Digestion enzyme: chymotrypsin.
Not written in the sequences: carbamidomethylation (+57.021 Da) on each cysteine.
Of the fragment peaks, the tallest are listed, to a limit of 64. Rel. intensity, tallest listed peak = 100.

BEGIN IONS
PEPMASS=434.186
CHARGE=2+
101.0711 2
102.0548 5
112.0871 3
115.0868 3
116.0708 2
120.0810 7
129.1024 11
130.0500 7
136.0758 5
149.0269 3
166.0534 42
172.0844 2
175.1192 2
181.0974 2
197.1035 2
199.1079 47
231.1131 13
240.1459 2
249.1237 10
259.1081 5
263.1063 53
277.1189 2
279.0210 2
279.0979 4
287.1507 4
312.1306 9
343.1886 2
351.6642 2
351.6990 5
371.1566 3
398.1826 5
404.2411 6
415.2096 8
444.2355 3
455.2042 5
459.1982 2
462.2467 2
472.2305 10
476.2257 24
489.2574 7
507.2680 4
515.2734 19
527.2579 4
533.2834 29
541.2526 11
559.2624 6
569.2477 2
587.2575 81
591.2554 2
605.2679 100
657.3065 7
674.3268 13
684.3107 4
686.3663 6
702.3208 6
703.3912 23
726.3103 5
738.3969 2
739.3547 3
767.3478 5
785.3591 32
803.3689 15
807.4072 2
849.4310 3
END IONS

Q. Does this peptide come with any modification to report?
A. Yes: oxidation on M7.

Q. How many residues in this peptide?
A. Residues: 7.

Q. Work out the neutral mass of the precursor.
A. 866.357 Da, calculated as (m/z − 1.00728) × 2.

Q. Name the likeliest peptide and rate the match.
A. EFRGDPM[+15.9949]
Estimated confidence: 95%

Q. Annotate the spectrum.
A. a1 (102.0548), imm. R-NH3 (112.0871), imm. F (120.0810), y1 (166.0534), y2-CH4SO (199.1079), a2 (249.1237), b2-H2O (259.1081), y2 (263.1063), b2 (277.1189), b6 2+ (351.6642), y4-CH4SO (371.1566), b3-H2O (415.2096), b4-H2O (472.2305), FRGD internal (476.2257), y5-CH4SO (527.2579), b5-H2O (587.2575), y5 (591.2554), b5 (605.2679), a6 (674.3268), b6-H2O (684.3107), b6 (702.3208)

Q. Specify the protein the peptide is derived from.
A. DnaJ homolog subfamily B member 13 (dnj-13, Q20774), residues 90 to 96.

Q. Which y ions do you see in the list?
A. y1, y2 and y5.